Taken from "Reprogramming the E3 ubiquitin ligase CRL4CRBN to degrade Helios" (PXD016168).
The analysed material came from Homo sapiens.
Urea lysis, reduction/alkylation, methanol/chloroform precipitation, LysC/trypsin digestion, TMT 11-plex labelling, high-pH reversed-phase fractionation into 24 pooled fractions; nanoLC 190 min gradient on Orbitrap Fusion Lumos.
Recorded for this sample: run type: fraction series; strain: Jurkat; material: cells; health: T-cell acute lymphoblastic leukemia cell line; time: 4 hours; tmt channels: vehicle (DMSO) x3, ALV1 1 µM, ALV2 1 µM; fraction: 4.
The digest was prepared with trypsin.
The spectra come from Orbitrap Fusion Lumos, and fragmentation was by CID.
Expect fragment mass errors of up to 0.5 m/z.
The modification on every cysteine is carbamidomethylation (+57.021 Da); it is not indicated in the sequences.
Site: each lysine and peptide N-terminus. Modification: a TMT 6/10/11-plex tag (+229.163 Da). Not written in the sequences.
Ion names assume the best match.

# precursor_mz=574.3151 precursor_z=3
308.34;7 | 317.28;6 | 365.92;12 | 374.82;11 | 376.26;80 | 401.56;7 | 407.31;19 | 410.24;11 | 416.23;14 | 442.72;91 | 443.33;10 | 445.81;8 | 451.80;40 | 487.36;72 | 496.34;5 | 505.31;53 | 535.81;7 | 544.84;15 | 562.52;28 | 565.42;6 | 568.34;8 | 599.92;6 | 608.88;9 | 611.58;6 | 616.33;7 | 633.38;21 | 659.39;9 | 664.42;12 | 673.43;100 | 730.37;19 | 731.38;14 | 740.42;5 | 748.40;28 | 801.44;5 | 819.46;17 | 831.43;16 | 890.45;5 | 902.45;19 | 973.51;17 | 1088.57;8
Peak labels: 376.26 (y1 +K), 505.31 (y2 +E), 633.38 (y3 +Q), 317.28 (y3++), 748.40 (y4 +D), 374.82 (y4++), 819.46 (y5 +A), 410.24 (y5++), 890.45 (y6 +A), 445.81 (y6++), 496.34 (y7++ +T), 659.39 (b4), 730.37 (b5 +A), 831.43 (b6 +T), 416.23 (b6++), 902.45 (b7 +A), 451.80 (b7++), 973.51 (b8 +A), 487.36 (b8++), 1088.57 (b9 +D), 544.84 (b9++), 608.88 (b10++ +Q), 673.43 (b11++ +E), 616.33 (y3-NH3), 801.44 (y5-H2O), 407.31 (b6-H2O++), 442.72 (b7-H2O++), 535.81 (b9-H2O++), 599.92 (b10-H2O++), 664.42 (b11-H2O++), 365.92 (b5++ or y4-H2O++), 568.34 (prec-H2O+++)
First choice: MIGQATAADQEK [0.99]
PTMs: only the fixed ones; Elemental formula: C67[13C]8H127N17[15N]2O24S; Precursor mass error: +0.2 ppm; Explained intensity: 90%; Protein: Protein AF1q (MLLT11, Q13015); Protein positions: 48-59; Organism: Homo sapiens; Precursor neutral mass: 1719.923 Da; Order taken from the database: M1-Q4